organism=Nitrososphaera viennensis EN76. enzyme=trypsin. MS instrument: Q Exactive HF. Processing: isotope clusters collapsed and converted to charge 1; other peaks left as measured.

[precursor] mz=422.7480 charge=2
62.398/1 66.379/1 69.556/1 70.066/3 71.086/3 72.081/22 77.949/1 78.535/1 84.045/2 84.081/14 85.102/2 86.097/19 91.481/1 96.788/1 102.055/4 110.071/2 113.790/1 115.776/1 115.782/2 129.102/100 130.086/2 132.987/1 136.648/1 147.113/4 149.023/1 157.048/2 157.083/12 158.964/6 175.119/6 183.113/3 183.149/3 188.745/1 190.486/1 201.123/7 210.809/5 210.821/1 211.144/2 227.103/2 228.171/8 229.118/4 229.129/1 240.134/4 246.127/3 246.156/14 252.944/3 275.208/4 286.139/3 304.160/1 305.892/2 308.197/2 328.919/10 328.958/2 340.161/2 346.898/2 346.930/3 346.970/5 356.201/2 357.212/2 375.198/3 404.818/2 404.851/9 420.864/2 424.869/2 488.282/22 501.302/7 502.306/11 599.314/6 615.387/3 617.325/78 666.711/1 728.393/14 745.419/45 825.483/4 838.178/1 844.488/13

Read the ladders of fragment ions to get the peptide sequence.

From precursor m/z 422.7480 and charge 2+, the neutral mass comes to 843.481 Da.

y series, read from the C-terminus, starting from water plus a proton (19.018):
y1 175.119: +156.101 = R
y2 246.156: +71.037 = A
y3 375.198: +129.042 = E
y4 488.282: +113.084 = L/I
y5 617.325: +129.043 = E
y6 745.419: +128.094 = K
Whole peptide (MH+) minus the last y ion: 99.07 = V

b series, N-terminal residue first, counted from a proton (1.007):
b2 228.171: +227.164 = a gap, perhaps K + V
b3 357.212: +129.041 = E

Assigned peptide VKELEAR, theoretical mass 843.481 Da. The mass differences alone cannot distinguish L from I.

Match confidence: 99%
Peak identities:
72.081 → imm V
84.045 → imm E-H2O
84.081 → imm K-NH3
86.097 → imm L/I
102.055 → imm E
175.119 → y_1
211.144 → b_2-NH3
228.171 → b_2
229.129 → y_2-NH3
246.156 → y_2
357.212 → b_3
375.198 → y_3
488.282 → y_4
599.314 → y_5-H2O
617.325 → y_5
728.393 → y_6-NH3
745.419 → y_6
844.488 → p